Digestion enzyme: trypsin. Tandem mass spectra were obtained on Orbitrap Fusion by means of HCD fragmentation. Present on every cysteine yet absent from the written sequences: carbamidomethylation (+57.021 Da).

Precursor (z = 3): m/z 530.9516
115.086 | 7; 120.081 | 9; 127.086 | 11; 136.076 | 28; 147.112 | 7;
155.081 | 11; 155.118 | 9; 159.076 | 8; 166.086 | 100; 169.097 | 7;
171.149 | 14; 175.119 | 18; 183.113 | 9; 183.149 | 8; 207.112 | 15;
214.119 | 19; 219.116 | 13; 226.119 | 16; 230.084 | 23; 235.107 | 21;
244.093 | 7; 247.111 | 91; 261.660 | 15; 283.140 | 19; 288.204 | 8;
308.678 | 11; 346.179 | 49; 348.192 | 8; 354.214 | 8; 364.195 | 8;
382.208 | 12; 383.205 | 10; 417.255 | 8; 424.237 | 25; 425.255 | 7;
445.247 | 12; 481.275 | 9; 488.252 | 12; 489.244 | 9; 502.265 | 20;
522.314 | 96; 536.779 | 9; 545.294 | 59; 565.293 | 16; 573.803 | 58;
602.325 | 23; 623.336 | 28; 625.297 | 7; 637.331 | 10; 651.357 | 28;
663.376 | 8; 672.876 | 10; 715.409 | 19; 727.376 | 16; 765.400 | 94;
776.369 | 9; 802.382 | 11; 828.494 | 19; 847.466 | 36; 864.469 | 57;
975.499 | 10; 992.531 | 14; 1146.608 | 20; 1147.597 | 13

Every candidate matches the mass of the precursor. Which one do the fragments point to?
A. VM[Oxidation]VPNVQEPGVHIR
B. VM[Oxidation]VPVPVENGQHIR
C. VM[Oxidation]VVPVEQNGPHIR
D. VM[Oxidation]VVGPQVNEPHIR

D
Matched b and y ion counts: 7 for A, 7 for B, 12 for C and 19 for D.

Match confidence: near certain, 99%
Annotated peaks: internal GP-CO (127.09), internal GP (155.08), y1 (175.12), b2-CH4SO (183.11), internal VN (214.12), a2 (219.12), internal PQ (226.12), internal NE (244.09), b2 (247.11), y4++ (261.66), internal GPQ (283.14), y2 (288.20), b3 (346.18), internal VGPQ (382.21), y6++ (383.21), a4 (417.26), b4 (445.25), y8-NH3++ (488.25), b5 (502.27), y4 (522.31), y9-NH3++ (536.78), y9++ (545.29), y10-NH3++ (565.29), y10++ (573.80), y11++ (623.34), y5 (651.36), y12++ (672.88), b7 (727.38), y6 (765.40), y7 (864.47), y8-NH3 (975.50), y8 (992.53), y10 (1146.61)